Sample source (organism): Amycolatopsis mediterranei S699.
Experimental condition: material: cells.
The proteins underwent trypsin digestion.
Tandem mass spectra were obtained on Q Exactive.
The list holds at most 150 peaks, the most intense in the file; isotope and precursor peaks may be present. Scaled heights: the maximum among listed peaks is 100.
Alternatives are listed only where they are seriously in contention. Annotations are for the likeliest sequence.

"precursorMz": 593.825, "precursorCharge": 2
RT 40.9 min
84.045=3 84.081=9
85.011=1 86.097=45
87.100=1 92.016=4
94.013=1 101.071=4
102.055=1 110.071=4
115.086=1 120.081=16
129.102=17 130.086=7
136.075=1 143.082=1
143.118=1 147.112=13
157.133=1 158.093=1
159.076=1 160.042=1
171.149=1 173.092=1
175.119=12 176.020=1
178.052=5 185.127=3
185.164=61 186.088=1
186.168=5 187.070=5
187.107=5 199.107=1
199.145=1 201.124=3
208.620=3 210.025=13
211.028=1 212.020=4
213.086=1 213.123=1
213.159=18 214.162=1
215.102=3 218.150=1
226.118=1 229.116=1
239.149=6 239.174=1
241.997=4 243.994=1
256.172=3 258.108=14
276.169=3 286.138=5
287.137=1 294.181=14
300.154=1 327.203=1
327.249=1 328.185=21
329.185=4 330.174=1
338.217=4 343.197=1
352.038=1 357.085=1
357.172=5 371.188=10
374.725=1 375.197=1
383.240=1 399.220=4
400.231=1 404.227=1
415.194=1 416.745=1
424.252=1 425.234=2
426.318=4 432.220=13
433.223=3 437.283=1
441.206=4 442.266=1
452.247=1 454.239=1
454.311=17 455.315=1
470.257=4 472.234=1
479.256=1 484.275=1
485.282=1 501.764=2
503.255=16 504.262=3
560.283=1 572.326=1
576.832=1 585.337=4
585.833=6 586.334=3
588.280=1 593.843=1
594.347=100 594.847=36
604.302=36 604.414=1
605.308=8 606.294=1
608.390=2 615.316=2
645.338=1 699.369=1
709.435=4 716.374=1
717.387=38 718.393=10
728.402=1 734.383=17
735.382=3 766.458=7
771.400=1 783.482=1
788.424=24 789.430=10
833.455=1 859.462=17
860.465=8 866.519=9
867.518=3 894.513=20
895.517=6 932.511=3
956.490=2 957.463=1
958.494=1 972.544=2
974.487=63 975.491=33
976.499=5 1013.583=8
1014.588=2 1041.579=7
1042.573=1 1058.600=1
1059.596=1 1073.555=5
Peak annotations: y1 at 175.119, y3 at 375.197, y4 at 432.220, y5 at 503.255, y6 at 604.302, y7 at 717.387, y8 at 788.424, y9 at 859.462, y10 at 974.487, y11 at 1073.555, b2 at 213.159, b3 at 328.185, b4 at 399.220, b5 at 470.257, y1-NH3 at 158.093, y2-NH3 at 287.137, y4-NH3 at 415.194, y8-NH3 at 771.400, y10-NH3 at 957.463, b5-H2O at 452.247, a2 at 185.164, a5 at 442.266, AA-CO internal at 115.086, AA internal at 143.082, AL-CO internal at 157.133, DA-CO internal at 159.076, TA internal at 173.092, AL internal at 185.127, DA internal at 187.070, VD-CO internal at 187.107, VD internal at 215.102, DAA internal at 258.108, VDA internal at 286.138, LTAG internal at 343.197, DAAL internal at 371.188, imm E-H2O at 84.045, imm L/I at 86.097, imm E at 102.055, imm L/I M+1 at 87.100, a2 M+1 at 186.168, b2 M+1 at 214.162, b3 M+1 at 329.185, y4 M+1 at 433.223, y5 M+1 at 504.262, y6 M+1 at 605.308, y7 M+1 at 718.393, y8 M+1 at 789.430, y9 M+1 at 860.465, y10 M+1 at 975.491, y10 M+2 at 976.499
Peptide: LVDAALTAGAER
Reliability: secure
Also possible: -
Molecular formula: C50H87N15O18 | Theoretical neutral mass: 1185.6354 Da | Matched intensity: 53% | Backbone bonds with an ion: 10 of 11 | Protein: Heme-binding protein (RAM_06380, A0A9R0NSB4) | Position in protein: 7-18 | Stretches of unproven order: A10-E11
Likely co-fragmented peptide: VRVVPGTGQFK, 2+, precursor 594.35. Ions: y1 at 147.112, y2 at 294.181, b4 at 454.311, b6 at 608.390, b7 at 709.435, y7 at 734.383, b8 at 766.458, b9 at 894.513, y9 at 932.511, b10 at 1041.579